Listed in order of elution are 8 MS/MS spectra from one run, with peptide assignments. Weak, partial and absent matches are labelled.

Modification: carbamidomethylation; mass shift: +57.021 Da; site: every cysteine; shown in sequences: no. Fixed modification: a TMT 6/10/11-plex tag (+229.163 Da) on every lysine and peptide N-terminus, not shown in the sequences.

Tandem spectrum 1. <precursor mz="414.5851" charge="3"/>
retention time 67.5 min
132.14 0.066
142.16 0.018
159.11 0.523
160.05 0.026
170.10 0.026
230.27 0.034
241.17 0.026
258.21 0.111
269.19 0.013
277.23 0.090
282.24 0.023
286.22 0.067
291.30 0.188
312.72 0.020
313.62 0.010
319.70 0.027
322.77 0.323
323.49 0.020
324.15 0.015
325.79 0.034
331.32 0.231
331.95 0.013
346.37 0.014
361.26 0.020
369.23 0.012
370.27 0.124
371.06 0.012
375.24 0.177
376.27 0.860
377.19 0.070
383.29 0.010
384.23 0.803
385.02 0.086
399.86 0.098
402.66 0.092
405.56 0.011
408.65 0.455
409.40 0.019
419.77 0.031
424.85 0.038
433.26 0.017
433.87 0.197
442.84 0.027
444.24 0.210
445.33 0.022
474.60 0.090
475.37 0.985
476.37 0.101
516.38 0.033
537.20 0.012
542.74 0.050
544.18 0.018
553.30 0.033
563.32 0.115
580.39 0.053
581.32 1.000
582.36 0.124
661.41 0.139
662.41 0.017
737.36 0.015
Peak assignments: no ion series assigned
Candidates, best first: unassigned

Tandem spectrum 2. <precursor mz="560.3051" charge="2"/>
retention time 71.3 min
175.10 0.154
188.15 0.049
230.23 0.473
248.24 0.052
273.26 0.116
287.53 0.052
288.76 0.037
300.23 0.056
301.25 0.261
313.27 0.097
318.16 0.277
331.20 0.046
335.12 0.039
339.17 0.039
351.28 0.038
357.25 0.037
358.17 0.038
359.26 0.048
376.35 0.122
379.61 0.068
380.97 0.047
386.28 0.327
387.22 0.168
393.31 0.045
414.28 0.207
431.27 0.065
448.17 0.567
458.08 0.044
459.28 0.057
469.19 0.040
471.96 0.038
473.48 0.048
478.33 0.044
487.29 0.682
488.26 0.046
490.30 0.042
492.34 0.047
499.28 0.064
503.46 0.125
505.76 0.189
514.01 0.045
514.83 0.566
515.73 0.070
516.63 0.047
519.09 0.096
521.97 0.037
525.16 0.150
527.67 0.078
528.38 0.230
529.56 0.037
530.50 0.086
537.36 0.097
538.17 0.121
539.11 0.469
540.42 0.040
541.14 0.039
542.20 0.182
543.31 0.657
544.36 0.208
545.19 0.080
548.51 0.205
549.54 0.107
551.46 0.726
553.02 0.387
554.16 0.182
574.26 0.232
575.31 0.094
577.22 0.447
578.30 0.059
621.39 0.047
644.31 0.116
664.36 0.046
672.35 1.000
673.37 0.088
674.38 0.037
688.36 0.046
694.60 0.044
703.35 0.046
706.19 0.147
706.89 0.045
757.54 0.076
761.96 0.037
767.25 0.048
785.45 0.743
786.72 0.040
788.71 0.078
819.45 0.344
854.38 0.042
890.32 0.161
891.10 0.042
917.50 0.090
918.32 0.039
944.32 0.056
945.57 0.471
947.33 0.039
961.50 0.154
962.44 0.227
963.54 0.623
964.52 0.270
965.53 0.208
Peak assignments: 175.10 is y1 +R, 335.12 is y2 +C, 448.17 is y3 +L, 577.22 is y4 +E, 706.19 is y5 +E, 819.45 is y6 +L, 301.25 is b1 +A, 414.28 is b2 +L, 543.31 is b3 +E, 672.35 is b4 +E, 785.45 is b5 +L, 945.57 is b6 +C, 318.16 is y2-NH3, 431.27 is y3-NH3, 688.36 is y5-H2O, 273.26 is a1, 386.28 is a2, 917.50 is a6, 551.46 is p-H2O^2, 544.36 is b3 13C, 578.30 is y4 13C, 673.37 is b4 13C
Candidates, best first:
- ALEELCR, 0.90
Calculated monoisotopic mass: 1118.5957 Da | Precursor mass error: -0.0 ppm | Matched intensity: 43%

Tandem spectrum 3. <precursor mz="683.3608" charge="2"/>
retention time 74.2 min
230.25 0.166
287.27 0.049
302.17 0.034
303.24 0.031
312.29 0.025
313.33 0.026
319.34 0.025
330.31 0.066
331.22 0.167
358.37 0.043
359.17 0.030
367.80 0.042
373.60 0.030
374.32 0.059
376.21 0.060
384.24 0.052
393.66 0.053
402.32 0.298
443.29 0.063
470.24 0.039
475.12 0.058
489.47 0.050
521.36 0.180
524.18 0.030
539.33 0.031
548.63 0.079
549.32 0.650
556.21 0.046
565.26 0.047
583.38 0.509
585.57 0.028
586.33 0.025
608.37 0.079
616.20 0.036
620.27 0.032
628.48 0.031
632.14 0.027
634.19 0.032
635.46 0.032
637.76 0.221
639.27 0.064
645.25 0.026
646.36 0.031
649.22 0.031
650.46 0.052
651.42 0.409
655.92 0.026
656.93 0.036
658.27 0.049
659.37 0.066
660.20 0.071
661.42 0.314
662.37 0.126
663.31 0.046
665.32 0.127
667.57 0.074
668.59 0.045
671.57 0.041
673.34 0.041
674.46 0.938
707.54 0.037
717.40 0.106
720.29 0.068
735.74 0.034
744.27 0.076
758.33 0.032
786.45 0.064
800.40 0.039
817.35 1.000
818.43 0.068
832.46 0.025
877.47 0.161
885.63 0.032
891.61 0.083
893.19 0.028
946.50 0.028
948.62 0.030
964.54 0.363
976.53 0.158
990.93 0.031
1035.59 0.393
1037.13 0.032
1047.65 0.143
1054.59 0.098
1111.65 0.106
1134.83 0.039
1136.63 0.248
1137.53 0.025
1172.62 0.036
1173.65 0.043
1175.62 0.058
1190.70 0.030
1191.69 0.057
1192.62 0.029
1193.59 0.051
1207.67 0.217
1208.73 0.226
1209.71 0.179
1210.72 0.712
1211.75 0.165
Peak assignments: 319.34 is y3 +SGR, 720.29 is y7, 817.35 is y8 +P, 964.54 is y9 +F, 1035.59 is y10 +A, 331.22 is b1 +T, 402.32 is b2 +A, 549.32 is b3 +F, 646.36 is b4 +P, 717.40 is b5 +A, 877.47 is b6 +C, 976.53 is b7 +V, 1047.65 is b8 +A, 1191.69 is b10 +SG, 302.17 is y3-NH3, 800.40 is y8-NH3, 946.50 is y9-H2O, 384.24 is b2-H2O, 628.48 is b4-H2O, 1173.65 is b10-H2O, 374.32 is a2, 521.36 is a3, 674.46 is p-H2O^2, 818.43 is y8 13C, 1192.62 is b10 13C
Candidates, best first:
- TAFPACVASGR, 0.99
Calculated monoisotopic mass: 1364.7074 Da | Precursor mass error: -0.2 ppm | Matched intensity: 44%

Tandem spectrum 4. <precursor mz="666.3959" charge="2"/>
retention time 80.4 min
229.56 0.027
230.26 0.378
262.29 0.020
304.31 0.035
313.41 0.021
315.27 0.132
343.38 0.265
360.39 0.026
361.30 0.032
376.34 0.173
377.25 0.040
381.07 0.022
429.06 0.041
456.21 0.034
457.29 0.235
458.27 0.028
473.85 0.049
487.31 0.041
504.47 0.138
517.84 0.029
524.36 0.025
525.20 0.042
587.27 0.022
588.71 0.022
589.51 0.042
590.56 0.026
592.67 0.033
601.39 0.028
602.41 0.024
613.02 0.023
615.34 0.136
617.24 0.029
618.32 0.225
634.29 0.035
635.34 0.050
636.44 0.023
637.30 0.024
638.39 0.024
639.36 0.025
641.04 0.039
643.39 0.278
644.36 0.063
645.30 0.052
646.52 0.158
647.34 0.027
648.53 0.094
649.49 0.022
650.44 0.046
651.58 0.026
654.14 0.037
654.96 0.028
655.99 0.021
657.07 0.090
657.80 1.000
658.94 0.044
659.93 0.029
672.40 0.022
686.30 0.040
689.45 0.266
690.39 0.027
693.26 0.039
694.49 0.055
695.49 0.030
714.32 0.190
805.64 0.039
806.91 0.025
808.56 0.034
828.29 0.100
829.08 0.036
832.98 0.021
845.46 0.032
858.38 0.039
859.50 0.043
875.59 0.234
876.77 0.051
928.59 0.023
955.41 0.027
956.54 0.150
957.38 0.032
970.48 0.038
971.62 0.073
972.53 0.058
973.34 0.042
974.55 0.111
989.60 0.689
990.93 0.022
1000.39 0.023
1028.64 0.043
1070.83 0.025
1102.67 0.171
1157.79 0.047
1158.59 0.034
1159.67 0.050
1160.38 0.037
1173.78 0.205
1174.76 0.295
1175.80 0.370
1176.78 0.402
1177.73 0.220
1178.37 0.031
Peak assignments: 376.34 is y1 +K, 504.47 is y2 +Q, 618.32 is y3 +N, 689.45 is y4 +A, 875.59 is y5 +W, 989.60 is y6 +N, 343.38 is b1 +I, 457.29 is b2 +N, 643.39 is b3 +W, 714.32 is b4 +A, 956.54 is b6 +NQ, 487.31 is y2-NH3, 601.39 is y3-NH3, 672.40 is y4-NH3, 315.27 is a1, 615.34 is a3, 928.59 is a6, 657.80 is p-H2O^2, 377.25 is y1 13C, 458.27 is b2 13C, 644.36 is b3 13C, 690.39 is y4 13C, 876.77 is y5 13C, 957.38 is b6 13C
Candidates, best first:
- INWANQK, 0.95
Calculated monoisotopic mass: 1330.7763 Da | Precursor mass error: +0.7 ppm | Matched intensity: 48%

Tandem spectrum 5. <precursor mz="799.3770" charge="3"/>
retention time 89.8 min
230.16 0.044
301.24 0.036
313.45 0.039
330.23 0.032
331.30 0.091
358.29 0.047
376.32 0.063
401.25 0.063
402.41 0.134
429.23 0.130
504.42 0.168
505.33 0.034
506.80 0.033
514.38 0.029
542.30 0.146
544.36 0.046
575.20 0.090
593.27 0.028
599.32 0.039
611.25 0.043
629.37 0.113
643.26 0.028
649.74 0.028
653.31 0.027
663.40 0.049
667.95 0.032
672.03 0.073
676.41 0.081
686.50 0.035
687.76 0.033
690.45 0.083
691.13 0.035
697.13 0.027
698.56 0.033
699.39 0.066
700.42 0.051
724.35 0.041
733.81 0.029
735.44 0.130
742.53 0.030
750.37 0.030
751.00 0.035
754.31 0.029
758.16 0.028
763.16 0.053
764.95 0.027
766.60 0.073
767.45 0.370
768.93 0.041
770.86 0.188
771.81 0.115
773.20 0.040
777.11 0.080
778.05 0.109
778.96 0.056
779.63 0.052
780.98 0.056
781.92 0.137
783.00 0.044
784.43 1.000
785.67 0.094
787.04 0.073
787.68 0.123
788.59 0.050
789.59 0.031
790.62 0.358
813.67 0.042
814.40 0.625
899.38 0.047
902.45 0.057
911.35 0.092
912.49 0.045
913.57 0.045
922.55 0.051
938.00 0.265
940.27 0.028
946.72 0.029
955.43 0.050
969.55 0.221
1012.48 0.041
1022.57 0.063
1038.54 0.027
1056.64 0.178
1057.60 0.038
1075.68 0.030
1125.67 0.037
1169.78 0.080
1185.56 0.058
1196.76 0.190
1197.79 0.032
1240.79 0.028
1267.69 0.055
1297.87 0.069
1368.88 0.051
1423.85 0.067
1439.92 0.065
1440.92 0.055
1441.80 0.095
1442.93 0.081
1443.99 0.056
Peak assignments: 376.32 is y1 +K, 504.42 is y2 +Q, 575.20 is y3 +A, 676.41 is y4 +T, 922.55 is y6 +DM, 544.36 is b4, 1022.57 is b8, 1185.56 is b9 +Y, 911.35 is b15^2, 358.29 is y1-H2O, 938.00 is b16-H2O^2, 505.33 is y2 13C
Candidates, best first:
- SGVASCCAYGTMDMTAQK, 0.90
Calculated monoisotopic mass: 2395.1046 Da | Precursor mass error: +1.9 ppm | Matched intensity: 12%

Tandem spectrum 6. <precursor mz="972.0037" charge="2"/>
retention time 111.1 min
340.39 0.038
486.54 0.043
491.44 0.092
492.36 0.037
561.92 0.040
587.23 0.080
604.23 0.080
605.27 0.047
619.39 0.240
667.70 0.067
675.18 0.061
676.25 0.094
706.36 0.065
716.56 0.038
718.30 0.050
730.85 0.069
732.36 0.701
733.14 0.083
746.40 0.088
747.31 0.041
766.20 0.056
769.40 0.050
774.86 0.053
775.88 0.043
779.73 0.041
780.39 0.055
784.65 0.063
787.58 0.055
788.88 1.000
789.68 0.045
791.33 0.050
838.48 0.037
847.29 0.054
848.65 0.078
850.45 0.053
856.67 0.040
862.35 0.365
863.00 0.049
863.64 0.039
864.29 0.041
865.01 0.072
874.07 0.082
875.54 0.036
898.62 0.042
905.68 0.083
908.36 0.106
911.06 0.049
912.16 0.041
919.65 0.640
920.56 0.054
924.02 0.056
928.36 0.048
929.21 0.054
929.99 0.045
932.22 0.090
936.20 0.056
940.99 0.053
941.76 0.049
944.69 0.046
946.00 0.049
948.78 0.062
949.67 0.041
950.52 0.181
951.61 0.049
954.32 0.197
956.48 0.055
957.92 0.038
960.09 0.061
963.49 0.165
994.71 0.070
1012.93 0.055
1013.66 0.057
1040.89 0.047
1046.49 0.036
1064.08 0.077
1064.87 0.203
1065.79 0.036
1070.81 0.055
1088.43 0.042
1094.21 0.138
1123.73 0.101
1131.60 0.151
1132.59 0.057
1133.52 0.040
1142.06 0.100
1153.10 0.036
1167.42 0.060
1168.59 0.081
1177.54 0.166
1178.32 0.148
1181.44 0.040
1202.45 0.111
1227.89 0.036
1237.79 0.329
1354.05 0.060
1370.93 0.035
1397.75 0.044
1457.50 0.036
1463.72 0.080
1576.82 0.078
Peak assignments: 994.71 is b4, 1123.73 is b5 +E, 1237.79 is b6 +N, 619.39 is b6^2, 1463.72 is b8 +PE, 732.36 is b8^2, 1576.82 is b9 +I, 788.88 is b9^2, 862.35 is b10^2 +F, 919.65 is b11^2 +N, 716.56 is b2-H2O, 848.65 is b3-NH3
Candidates, best first:
- KFMEENPEIFNS, 0.90
Calculated monoisotopic mass: 1941.9912 Da | Precursor mass error: +0.8 ppm | Matched intensity: 39%

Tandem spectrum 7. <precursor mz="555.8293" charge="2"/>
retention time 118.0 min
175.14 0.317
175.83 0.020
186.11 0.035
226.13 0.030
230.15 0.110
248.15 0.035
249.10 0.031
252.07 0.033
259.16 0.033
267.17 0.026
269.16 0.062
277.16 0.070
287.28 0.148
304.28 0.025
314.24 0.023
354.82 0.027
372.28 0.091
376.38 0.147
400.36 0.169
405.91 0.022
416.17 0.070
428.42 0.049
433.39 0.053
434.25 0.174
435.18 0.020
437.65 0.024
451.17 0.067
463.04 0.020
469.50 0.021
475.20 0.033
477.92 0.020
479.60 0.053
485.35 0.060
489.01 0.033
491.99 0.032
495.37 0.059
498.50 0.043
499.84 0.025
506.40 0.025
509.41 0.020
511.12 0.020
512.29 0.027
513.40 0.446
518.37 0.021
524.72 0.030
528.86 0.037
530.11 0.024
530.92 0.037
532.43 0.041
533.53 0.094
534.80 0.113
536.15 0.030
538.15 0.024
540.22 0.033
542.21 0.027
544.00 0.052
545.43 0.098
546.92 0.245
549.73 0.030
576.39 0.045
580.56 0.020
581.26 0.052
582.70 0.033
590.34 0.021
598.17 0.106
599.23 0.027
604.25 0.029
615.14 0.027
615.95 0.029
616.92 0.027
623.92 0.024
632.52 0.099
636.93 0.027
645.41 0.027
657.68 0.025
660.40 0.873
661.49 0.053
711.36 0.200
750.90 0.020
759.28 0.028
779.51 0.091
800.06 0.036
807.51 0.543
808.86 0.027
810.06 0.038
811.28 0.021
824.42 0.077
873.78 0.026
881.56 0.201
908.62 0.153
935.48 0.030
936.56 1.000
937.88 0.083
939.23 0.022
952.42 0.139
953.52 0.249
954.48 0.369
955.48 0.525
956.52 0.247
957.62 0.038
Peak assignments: 175.14 is y1 +R, 304.28 is y2 +E, 451.17 is y3 +F, 598.17 is y4 +F, 711.36 is y5 +L, 824.42 is y6 +L, 287.28 is b1 +G, 400.36 is b2 +L, 513.40 is b3 +L, 660.40 is b4 +F, 807.51 is b5 +F, 936.56 is b6 +E, 434.25 is y3-NH3, 581.26 is y4-NH3, 495.37 is b3-H2O, 259.16 is a1, 372.28 is a2, 485.35 is a3, 779.51 is a5, 546.92 is p-H2O^2, 435.18 is y3-NH3 13C, 599.23 is y4 13C, 661.49 is b4 13C
Candidates, best first:
- GLLFFER, 0.90
Calculated monoisotopic mass: 1109.6436 Da | Precursor mass error: +0.4 ppm | Matched intensity: 51%

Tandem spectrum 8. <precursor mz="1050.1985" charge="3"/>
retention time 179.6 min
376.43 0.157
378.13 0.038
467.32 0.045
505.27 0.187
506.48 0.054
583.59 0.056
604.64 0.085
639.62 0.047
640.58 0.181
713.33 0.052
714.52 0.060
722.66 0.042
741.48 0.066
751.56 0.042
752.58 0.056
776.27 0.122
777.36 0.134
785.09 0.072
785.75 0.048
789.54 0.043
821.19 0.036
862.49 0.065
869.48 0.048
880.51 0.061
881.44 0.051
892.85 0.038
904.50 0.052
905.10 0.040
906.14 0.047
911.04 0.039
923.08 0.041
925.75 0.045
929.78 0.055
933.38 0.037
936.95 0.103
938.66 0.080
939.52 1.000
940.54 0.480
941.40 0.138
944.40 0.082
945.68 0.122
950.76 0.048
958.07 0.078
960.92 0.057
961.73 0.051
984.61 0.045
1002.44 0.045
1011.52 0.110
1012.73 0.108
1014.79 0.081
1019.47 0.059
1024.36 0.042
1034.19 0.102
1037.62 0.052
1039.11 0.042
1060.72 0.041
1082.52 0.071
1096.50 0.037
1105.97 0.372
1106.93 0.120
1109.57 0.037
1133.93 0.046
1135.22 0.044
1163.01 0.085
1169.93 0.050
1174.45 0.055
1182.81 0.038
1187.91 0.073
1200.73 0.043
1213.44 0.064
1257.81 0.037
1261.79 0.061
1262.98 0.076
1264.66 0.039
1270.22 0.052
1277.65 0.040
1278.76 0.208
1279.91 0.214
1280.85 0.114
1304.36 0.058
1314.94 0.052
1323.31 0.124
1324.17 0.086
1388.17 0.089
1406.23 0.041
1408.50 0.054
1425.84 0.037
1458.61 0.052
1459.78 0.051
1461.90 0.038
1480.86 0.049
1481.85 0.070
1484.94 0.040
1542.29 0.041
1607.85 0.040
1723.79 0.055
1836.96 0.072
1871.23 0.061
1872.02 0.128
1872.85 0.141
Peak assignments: 505.27 is y2 +EK, 604.64 is y3 +V, 751.56 is y4 +F, 880.51 is y5 +E, 1011.52 is y6 +M, 1082.52 is y7 +A, 1278.76 is y9 +PV, 1425.84 is y10 +F, 944.40 is y14^2, 1105.97 is y17^2 +PPE, 776.27 is b5, 939.52 is b6 +Y, 1480.86 is b11, 1723.79 is b13 +QD, 984.61 is b15^2 +FP, 1034.19 is b16^2 +V, 1135.22 is b18^2 +AM, 376.43 is y1 or y4^2, 940.54 is b6 13C
Candidates, best first:
- NGDIFYPPEFAQDFPVAMEFVEK, 0.99
Calculated monoisotopic mass: 3147.5669 Da | Precursor mass error: +2.1 ppm | Matched intensity: 39%

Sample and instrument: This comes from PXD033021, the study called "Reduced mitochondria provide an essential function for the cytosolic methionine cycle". Species of origin: Paratrimastix pyriformis. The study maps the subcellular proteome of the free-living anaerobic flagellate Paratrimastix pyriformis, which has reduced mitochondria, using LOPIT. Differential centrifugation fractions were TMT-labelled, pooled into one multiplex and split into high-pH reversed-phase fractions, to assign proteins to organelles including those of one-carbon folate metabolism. Experimental condition: material: cells; tmt channels: differential centrifugation subcellular fractions (LOPIT). Proteins were subjected to digestion with trypsin. Fragment spectra were generated by CID and measured on Orbitrap Fusion. Fragment tolerance: 0.5 m/z.